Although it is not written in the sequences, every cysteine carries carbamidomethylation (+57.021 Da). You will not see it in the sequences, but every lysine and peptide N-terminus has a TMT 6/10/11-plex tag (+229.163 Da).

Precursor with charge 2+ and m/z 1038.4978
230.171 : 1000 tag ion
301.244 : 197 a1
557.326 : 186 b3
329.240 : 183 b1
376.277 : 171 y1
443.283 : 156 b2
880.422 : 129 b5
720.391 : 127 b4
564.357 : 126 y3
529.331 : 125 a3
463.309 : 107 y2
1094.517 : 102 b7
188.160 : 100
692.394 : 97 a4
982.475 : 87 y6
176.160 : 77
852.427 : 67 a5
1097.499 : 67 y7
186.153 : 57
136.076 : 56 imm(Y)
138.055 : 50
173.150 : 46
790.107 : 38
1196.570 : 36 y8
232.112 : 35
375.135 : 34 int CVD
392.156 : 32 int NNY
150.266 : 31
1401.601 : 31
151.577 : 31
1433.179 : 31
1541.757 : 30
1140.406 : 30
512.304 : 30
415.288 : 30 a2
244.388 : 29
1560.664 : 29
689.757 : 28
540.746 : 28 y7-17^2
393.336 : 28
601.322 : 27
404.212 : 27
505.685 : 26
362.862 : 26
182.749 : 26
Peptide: VNNYCVDCEETSK
Conf.: 99%
Modified residues: only the fixed ones
Calculated monoisotopic mass: 2074.9705 Da
Intensity explained: 78%
Cleavages seen: 10 of 12
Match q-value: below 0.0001
Source protein: Spectrin beta chain, erythrocytic (Sptb, P15508)
Protein positions: 948-960
Species: Mus musculus

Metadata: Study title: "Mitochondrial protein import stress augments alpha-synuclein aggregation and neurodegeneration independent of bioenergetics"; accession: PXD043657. The sample was taken from Mus musculus. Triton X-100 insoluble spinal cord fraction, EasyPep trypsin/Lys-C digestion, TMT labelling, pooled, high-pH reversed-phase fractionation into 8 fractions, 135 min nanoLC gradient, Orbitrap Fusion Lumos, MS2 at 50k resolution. Sample details: material: spinal cord, Triton X-100 insoluble fraction; extract: 0.5% Triton X-100 insoluble fraction. Proteolysis was carried out with trypsin. Analysis was carried out on Orbitrap Fusion Lumos.